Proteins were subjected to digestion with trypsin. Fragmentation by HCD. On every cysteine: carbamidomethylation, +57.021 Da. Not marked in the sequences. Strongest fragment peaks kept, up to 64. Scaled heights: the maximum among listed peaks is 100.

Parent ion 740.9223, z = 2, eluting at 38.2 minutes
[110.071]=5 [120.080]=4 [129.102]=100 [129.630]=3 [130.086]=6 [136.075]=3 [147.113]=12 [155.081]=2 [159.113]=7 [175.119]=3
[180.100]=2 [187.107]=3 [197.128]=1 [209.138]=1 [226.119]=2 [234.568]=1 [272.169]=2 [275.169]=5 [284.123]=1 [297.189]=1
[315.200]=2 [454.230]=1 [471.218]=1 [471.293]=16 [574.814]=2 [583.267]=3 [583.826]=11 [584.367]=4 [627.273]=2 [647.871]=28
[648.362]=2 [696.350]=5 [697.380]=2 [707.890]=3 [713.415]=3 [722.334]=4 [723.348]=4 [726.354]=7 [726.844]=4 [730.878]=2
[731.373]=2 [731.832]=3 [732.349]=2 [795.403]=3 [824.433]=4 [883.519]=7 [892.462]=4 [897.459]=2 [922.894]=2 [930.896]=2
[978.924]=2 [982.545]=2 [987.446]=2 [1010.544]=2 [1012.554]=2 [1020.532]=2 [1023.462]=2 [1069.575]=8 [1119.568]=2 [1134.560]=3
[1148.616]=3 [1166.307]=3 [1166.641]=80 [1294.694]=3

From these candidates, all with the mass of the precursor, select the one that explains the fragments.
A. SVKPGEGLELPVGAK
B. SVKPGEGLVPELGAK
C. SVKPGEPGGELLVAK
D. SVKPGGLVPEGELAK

A fits best.

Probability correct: 99%
Interpreted peaks: y1-18 at 129.102, y1-17 at 130.086, y1 at 147.113, internal PG at 155.081, a2 at 159.113, b2 at 187.107, internal PV at 197.128, y3 at 275.169, internal PGE at 284.123, b3-18 at 297.189, b3 at 315.200, internal PGEGL at 454.230, y5 at 471.293, y12-18^2 at 574.814, internal PGEGLE at 583.267, y12^2 at 583.826, y6 at 584.367, y13^2 at 647.871, y7 at 713.415, y9 at 883.519, b9 at 897.459, a10 at 982.545, b10 at 1010.544, y10 at 1012.554, y11 at 1069.575, y12-18 at 1148.616, y12 at 1166.641